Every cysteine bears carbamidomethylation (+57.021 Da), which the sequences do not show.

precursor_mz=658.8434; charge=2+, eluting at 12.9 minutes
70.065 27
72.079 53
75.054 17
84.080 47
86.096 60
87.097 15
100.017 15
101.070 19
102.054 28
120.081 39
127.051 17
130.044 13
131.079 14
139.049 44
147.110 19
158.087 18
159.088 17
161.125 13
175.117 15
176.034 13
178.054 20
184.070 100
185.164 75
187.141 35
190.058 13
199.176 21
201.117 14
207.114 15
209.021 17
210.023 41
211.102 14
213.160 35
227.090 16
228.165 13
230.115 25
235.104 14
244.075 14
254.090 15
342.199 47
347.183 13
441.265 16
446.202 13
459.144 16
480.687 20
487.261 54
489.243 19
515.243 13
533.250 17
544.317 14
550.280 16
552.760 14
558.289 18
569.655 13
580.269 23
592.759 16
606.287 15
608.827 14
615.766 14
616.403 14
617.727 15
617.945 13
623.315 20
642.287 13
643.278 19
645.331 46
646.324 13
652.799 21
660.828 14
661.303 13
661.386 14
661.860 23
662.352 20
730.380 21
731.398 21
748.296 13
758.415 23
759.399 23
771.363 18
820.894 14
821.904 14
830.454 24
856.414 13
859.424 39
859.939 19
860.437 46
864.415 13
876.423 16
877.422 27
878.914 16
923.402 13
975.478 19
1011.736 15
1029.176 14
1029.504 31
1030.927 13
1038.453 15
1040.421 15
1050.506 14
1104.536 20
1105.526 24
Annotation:
y1 +K 147.110
y3 +E[Methyl]G 347.183
y5 +CV 606.287
y8 +NGV 876.423
y9 +V 975.478
y10 +E 1104.536
y10++ 552.760
b2 +IV 213.160
b3 +E 342.199
b4 +V 441.265
a2 185.164
immonium V 72.079
immonium K-NH3 84.080
immonium L/I 86.096
immonium E 102.054
Sequence: IVEVNGVCVE[Methyl]GK, 25% or something unlisted, 75%
Neutral mass: 1315.672 Da

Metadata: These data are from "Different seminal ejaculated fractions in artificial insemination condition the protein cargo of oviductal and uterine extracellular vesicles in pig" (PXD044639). The origin of the sample is Sus scrofa domesticus. Recorded for this sample: strain: Large White x Landrace crossbred sows; time: day 6 after onset of estrus or insemination; method: Agilent 6550 Q-TOF, reversed-phase C18, positive ESI, auto MS/MS. Digested with trypsin. Fragmentation was done with CID.